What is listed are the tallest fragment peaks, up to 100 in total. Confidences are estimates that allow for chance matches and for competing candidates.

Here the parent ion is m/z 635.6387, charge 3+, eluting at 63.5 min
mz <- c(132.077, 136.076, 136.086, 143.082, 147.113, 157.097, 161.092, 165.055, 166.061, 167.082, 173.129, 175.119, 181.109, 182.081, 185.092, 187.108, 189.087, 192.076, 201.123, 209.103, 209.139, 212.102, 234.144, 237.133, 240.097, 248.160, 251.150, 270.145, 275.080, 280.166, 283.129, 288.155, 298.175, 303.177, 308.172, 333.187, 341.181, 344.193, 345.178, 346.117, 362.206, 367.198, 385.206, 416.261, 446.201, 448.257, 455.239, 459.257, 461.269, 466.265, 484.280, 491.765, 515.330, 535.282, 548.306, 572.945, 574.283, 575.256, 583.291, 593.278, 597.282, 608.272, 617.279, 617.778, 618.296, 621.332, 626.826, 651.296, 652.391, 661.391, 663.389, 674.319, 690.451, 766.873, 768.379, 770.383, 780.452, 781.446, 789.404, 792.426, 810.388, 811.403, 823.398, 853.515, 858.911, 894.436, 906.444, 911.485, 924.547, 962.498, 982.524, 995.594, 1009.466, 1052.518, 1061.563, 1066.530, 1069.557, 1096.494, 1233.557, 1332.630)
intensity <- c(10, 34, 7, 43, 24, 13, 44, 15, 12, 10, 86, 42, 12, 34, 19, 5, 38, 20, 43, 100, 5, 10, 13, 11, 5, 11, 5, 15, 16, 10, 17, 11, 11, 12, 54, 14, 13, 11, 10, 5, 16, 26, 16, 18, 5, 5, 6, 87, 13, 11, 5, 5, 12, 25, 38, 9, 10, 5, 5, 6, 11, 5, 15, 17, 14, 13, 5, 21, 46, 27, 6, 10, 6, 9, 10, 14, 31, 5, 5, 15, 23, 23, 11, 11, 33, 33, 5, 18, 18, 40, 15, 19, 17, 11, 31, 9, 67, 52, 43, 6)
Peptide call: STPSLSVHSDSRPPSSTY (prob. 99%)
Chemical formula: C80H125N23O31
Precursor mass error: +1.6 ppm
Bonds covered: 12 of 17
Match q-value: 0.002
Source protein: Actin-binding LIM protein 2 (Ablim2, Q8BL65)
Protein positions: 397-414
Observed mass: 1903.894 Da
Peptide ends: one end was not made by the enzyme
Assignments: 136.08 is imm Y | 161.09 is a2 | 182.08 is y1 | 189.09 is b2 | 270.15 is int SLS-H2O | 280.17 is int PSL-H2O | 283.13 is y2 | 288.16 is int SLS | 298.18 is int PSL | 385.21 is int PSLS | 446.20 is int SDSR | 484.28 is int PSLSV | 572.95 is y16+++ | 608.27 is y11-H2O++ | 617.28 is y11++ | 617.78 is y11++ M+1 | 651.30 is y6 | 766.87 is y14++ | 768.38 is b15++ | 789.40 is y7-H2O | 810.39 is y15++ | 858.91 is y16++ | 894.44 is y8 | 1009.47 is y9 | 1096.49 is y10 | 1233.56 is y11 | 1332.63 is y12

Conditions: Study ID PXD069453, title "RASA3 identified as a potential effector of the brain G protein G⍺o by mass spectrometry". This one is from Mus musculus. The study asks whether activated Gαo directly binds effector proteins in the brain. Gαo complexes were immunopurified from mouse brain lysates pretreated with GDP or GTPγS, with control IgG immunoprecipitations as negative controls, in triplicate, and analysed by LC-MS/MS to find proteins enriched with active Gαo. Peptides were generated by digestion with trypsin. Acquired on Q Exactive Plus.